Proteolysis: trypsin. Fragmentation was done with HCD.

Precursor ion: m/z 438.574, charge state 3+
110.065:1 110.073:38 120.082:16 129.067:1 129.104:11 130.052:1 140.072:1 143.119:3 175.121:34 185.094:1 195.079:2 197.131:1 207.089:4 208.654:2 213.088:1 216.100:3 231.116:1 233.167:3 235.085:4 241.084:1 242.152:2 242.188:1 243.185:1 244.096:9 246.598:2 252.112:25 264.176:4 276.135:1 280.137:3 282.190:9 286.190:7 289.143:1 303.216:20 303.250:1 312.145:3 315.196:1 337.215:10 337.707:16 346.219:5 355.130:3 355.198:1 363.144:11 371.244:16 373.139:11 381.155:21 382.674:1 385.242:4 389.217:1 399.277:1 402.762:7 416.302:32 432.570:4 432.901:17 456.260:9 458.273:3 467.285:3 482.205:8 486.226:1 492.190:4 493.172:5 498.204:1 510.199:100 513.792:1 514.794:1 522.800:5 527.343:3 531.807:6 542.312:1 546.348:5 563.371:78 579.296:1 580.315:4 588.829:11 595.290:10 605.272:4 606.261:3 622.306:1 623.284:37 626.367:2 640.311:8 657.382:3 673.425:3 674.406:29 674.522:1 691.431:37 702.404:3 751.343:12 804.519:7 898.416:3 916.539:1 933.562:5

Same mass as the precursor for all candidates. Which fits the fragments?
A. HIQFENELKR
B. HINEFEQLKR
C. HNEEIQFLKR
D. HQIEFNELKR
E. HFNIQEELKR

HNEEIQFLKR (C). Count the b and y ions that match: 6 for A, 6 for B, 21 for C, 6 for D and 8 for E.

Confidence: secure, 99%
Annotation:
b4	510.199
y4	563.371
immonium H	110.073
b5	623.284
y5	691.431
y1	175.121
y3	416.302
y5-NH3	674.406
b2	252.112
b3	381.155
y2	303.216
precursor-NH3+++	432.901
y5-NH3++	337.707
immonium F	120.082
b6	751.343
y9++	588.829
int. NEE	373.139
b3-H2O	363.144
a5	595.290
int. NE	244.096
y4++	282.190
a4	482.205
y6++	402.762
y6	804.519
y2-NH3	286.190
y8++	531.807
b4-NH3	493.172
y7	933.562
y4-NH3	546.348
y5++	346.219
y8-H2O++	522.800
b5-H2O	605.272
precursor-H2O+++	432.570
y9-NH3++	580.315
b2-NH3	235.085
b4-H2O	492.190
b5-NH3	606.261
b7	898.416
y7++	467.285
b5++	312.145
int. NE-CO	216.100
int. NEE-H2O	355.130
b4-H2O++	246.598
y3++	208.654
int. IQ	242.152
int. NEEI	486.226
y3-NH3	399.277
y7-NH3	916.539
int. LK	242.188
int. QF	276.135